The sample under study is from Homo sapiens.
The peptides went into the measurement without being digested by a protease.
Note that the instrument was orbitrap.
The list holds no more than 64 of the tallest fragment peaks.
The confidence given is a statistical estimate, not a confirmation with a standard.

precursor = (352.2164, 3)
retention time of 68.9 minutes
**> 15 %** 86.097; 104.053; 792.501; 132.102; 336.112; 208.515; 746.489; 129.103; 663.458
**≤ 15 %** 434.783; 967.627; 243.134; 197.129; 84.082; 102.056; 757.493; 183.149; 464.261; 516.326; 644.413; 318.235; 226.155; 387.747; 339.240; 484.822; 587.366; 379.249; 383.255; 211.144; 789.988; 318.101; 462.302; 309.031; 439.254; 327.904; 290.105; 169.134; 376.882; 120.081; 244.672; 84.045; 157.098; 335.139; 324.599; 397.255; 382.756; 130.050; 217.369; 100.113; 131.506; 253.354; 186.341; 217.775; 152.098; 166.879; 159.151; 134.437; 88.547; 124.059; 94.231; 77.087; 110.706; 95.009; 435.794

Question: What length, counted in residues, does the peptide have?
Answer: It has 9 residues.

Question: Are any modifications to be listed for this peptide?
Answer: No reportable modification.

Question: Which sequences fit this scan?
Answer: KPLEKVPML
Match confidence: high, 95%
Also possible: none close

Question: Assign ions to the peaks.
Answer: imm. L/I (86.097), imm. M (104.053), b7+ (792.501), y1+ (132.102), internal LE (243.134), internal VP (197.129), imm. K-NH3 (84.082), imm. E (102.056), internal PL-CO (183.149), b2+ (226.155), b7-H2O++ (387.747), b3+ (339.240), y5+ (587.366), internal PL (211.144), internal VP-CO (169.134), imm. E-H2O (84.045)

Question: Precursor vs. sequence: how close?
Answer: The error is +1.6 ppm, given a calculated m/z of 352.2158.

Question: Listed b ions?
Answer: b2, b3 and b7.